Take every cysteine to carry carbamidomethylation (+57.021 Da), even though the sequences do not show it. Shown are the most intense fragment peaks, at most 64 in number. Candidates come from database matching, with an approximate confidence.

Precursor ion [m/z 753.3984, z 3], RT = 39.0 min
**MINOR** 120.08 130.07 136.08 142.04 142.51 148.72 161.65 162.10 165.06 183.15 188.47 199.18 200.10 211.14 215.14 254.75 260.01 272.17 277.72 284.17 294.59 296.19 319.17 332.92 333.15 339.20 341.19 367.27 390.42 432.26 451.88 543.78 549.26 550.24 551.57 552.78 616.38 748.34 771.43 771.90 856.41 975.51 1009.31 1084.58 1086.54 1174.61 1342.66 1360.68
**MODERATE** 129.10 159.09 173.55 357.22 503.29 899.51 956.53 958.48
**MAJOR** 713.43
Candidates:
1. QGFPHPTPIQAQGWPIALSGR, almost certain, 99%
Mods: none; Theoretical neutral mass: 2257.1756 Da; Mass error: -1.0 ppm; Share of listed intensity explained: 65%; Precursor neutral mass: 2257.173 Da; Residues the ladder does not order: Q1-F3, P4-I9, Q10-A11, S19-R21
Matched peaks: 120.08 = F immonium, 159.09 = W immonium, 183.15 = int PI-CO, 200.10 = int QA, 211.14 = int PI, 319.17 = y(3), 333.15 = b(3), 339.20 = int PIQ, 357.22 = y(7) 2+, 432.26 = y(4), 503.29 = y(5), 543.78 = b(10)-NH3 2+, 549.26 = b(5)-H2O, 550.24 = b(5)-NH3, 616.38 = y(6), 713.43 = y(7), 748.34 = b(7)-NH3, 899.51 = y(8), 956.53 = y(9), 958.48 = b(9)-NH3, 975.51 = b(9), 1084.58 = y(10), 1086.54 = b(10)-NH3, 1174.61 = b(11), 1342.66 = b(13)-NH3

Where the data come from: Protein cleavage by trypsin. Mass spectrometer used: Orbitrap Fusion.